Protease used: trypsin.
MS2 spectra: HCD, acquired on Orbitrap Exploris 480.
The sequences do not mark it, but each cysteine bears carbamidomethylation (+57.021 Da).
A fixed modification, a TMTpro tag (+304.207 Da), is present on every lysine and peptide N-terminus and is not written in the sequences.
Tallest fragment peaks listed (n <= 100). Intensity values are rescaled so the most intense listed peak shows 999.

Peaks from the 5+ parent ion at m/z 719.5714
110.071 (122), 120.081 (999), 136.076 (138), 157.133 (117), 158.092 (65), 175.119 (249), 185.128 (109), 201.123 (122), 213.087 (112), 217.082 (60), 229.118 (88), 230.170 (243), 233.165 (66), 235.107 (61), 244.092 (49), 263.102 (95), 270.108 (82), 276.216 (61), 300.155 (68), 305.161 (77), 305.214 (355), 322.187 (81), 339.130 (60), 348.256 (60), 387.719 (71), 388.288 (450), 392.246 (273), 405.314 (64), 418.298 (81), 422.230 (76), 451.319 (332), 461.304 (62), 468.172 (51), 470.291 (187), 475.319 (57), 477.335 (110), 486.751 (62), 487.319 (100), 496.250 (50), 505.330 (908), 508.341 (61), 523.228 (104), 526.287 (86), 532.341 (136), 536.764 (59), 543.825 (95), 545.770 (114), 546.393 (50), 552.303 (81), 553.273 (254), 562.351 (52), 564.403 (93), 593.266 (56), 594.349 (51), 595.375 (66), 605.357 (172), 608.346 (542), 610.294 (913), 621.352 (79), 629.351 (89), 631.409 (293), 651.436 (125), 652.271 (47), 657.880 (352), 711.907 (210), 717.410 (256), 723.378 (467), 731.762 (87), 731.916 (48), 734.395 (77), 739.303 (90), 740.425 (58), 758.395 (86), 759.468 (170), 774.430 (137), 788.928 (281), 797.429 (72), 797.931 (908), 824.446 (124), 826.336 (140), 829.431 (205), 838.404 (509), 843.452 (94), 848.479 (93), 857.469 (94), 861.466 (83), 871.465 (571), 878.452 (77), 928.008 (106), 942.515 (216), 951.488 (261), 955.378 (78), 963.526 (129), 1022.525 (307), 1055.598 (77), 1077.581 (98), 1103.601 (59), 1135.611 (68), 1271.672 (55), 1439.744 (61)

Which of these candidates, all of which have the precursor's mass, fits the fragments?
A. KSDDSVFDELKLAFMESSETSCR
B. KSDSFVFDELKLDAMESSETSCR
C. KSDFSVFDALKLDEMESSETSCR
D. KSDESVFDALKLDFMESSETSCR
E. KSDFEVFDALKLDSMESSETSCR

E fits best. For the b and y ions, the match counts are 7 for A, 7 for B, 8 for C, 7 for D and 13 for E.

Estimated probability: 98%
Peak identities: 120.081 -> imm(F), 158.092 -> y1-NH3, 175.119 -> y1, 300.155 -> int DAL, 305.214 -> intact tag, 470.291 -> b3++, 523.228 -> y4, 543.825 -> b4++, 608.346 -> b5++, 652.271 -> y5, 657.880 -> b6++, 731.762 -> b11+++, 739.303 -> y6, 788.928 -> b8++, 824.446 -> b9++, 826.336 -> y7, 955.378 -> y8
Probable co-eluting peptide: SIPDGSEKGDFIALDLGGSSFR, 4+, precursor 719.89. Ions: 322.187 -> y2, 496.250 -> y4, 505.330 -> b2, 553.273 -> y5, 610.294 -> y6, 717.410 -> b4, 723.378 -> y7, 774.430 -> b5, 838.404 -> y8, 861.466 -> b6, 951.488 -> y9, 1022.525 -> y10, 1135.611 -> y11